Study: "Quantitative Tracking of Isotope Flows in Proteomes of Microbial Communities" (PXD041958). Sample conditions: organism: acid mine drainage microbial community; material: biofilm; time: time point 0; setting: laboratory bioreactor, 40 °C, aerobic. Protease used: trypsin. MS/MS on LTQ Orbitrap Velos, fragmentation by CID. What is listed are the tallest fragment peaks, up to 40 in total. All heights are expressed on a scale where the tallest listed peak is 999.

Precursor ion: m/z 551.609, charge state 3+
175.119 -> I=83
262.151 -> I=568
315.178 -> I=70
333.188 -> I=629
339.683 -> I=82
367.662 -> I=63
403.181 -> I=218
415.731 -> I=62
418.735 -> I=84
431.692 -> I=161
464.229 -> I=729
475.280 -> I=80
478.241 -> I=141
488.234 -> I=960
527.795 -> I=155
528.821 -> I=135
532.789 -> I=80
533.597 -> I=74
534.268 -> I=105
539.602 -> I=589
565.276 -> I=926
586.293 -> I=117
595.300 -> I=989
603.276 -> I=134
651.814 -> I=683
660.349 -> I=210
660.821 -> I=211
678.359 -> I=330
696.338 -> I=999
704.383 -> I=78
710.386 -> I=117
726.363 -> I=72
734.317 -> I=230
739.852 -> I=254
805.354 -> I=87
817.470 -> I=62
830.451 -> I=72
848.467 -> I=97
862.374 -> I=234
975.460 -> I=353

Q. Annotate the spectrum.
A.
175.119	y1
262.151	y2
333.188	y3
464.229	y4
565.276	y5
678.359	y6
339.683	y6++
848.467	y8
603.276	b6
734.317	b7
805.354	b8
862.374	b9
975.460	b10
315.178	y3-H2O
660.349	y6-H2O
830.451	y8-H2O
415.731	y8-H2O++

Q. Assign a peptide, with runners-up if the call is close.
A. PSSPYAMAGLLTMASR (almost certain)

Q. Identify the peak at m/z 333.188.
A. The peak at m/z 333.188 is y3: the last 3 residues (ASR), charge 1+.

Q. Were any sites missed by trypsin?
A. Count: 0.

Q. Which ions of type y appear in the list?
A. y1, y2, y3, y4, y5, y6 and y8.

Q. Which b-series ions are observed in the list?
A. b6, b7, b8, b9 and b10.